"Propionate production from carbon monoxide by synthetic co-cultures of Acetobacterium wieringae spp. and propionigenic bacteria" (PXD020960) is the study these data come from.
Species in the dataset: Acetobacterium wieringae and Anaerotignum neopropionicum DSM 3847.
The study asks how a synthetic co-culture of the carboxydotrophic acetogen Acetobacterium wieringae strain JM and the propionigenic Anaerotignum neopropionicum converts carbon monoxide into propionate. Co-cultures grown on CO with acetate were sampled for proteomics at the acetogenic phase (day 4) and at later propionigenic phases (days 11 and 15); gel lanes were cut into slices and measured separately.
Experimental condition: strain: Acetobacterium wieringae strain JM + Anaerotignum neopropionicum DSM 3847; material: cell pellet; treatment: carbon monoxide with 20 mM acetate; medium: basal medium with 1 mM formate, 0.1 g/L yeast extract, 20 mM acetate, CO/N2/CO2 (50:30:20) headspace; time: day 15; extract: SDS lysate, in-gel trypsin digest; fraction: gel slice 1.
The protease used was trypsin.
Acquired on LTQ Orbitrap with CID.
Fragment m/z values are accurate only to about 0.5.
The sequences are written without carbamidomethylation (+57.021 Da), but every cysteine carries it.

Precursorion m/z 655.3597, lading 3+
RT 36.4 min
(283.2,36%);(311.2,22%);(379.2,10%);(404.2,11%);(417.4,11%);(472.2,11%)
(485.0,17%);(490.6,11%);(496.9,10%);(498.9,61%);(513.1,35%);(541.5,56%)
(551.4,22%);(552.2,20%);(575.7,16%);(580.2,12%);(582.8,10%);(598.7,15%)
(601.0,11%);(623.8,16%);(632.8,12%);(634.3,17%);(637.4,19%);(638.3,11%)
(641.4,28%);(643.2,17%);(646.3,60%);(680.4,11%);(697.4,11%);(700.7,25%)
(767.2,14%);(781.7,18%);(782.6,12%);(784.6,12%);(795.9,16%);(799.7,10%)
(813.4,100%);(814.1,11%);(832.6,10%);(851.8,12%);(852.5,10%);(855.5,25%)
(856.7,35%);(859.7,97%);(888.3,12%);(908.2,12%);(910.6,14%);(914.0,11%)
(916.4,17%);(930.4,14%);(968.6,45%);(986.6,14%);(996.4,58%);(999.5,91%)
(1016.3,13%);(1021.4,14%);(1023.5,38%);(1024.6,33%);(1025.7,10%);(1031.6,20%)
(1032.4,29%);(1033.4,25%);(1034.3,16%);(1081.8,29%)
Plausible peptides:
1. KATLNVDIIPVVCGSSYK (0.90)
Modified residues: only the fixed ones | Formula: C87H146N22O27S | Monoisotopic mass: 1963.0448 Da | Share of listed intensity explained: 22% | Precursor neutral mass: 1963.057 Da | Residues the ladder does not order: K1-T3, L4-I8, P10-V11, V12-C13, G14-S15, S16-K18
Labelled peaks: 283.2 is b3-H2O+, 379.2 is y3-H2O+, 485.0 is b9++, 498.9 is y9++, 541.5 is y5+, 582.8 is b11++, 784.6 is b15++, 832.6 is y15++, 855.5 is b8+, 968.6 is b9+, 996.4 is y9+